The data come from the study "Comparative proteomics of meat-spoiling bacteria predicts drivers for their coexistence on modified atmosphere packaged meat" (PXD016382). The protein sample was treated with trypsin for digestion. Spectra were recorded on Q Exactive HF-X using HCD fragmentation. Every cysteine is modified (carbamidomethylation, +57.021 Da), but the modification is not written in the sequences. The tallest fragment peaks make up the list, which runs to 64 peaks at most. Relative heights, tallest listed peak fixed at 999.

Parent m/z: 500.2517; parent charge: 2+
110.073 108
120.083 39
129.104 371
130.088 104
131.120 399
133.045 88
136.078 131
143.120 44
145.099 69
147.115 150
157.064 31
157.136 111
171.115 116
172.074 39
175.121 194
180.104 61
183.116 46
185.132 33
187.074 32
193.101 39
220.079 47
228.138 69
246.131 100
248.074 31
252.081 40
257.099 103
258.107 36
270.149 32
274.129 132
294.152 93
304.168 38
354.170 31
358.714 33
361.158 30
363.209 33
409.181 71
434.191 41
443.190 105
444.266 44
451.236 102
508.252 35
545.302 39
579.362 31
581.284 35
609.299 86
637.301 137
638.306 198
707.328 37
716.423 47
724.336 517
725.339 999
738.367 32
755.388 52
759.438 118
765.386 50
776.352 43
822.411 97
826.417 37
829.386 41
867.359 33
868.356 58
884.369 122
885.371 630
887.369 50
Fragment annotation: y1 at 147.115, y2 at 294.152, y3 at 409.181, y4 at 508.252, y5 at 609.299, y7 at 829.386, b2 at 171.115, b3 at 228.138, y1-H2O at 129.104, y1-NH3 at 130.088, y5-CH4SO at 545.302, y7-CH4SO at 765.386, y8-CH4SO at 822.411, a2 at 143.120, immonium Y at 136.078
Plausible peptides:
#1 LGGYTVDM[Oxidation]K, 90%
Modified residues: oxidation on M8 | Chemical formula: C43H70N10O15S | Calculated monoisotopic mass: 998.4743 Da | Bonds covered: 7 of 8 | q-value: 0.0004 | Source protein: Flavocytochrome c (RAK27_07835, A0AAW9K2B2) | Protein positions: 289-297 | Measured neutral mass: 998.489 Da
Apparently also in the isolation window: ICSGEFER (2+, m/z 499.23): y1 at 175.121, y2 at 304.168, b3 at 361.158, y3 at 451.236, y5 at 637.301, y6 at 724.336, y7 at 884.369